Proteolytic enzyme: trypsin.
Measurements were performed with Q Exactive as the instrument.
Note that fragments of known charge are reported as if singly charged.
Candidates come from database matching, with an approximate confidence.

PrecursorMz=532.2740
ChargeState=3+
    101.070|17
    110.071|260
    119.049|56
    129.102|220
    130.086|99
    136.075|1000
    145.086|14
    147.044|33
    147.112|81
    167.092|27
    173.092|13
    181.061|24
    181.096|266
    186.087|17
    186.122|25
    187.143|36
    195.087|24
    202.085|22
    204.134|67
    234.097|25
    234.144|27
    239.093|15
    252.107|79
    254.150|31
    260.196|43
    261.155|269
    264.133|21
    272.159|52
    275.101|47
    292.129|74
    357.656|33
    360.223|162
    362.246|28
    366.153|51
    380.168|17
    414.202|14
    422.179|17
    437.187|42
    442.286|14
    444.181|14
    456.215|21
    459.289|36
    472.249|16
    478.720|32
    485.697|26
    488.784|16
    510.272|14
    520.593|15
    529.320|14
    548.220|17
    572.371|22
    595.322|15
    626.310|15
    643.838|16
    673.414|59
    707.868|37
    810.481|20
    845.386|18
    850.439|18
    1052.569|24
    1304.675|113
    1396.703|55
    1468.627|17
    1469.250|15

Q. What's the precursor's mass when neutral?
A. The calculation (m/z − 1.00728) × 3 returns 1593.800 Da.

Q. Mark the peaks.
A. y1 +K at 147.112, y2 +G at 204.134, y3 +G at 261.155, y4 +V at 360.223, y5 +V at 459.289, y6 +L at 572.371, y7 +T at 673.414, y8 +H at 810.481, y11 +NAG at 1052.569, y12 2+ +H at 595.322, b2 +YQ at 292.129, y1-H2O at 129.102, y1-NH3 at 130.086, y2-H2O at 186.122, y14-NH3 2+ at 643.838, y15-NH3 2+ at 707.868, b2-NH3 at 275.101, a2 at 264.133, int. GH-CO at 167.092, int. QG at 186.087, int. GH at 195.087, int. HN at 252.107, int. GGHN at 366.153, int. QGGH at 380.168, Imm-Q at 101.070, Imm-H at 110.071, Imm-Y at 136.075

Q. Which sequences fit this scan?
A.
1) YQGGHNAGHTLVVGGK	99%

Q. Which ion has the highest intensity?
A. Assignment for m/z 136.075: Imm-Y, i.e. the immonium ion of tyrosine.

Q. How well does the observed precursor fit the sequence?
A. The error is -0.6 ppm, given a calculated m/z of 532.2743.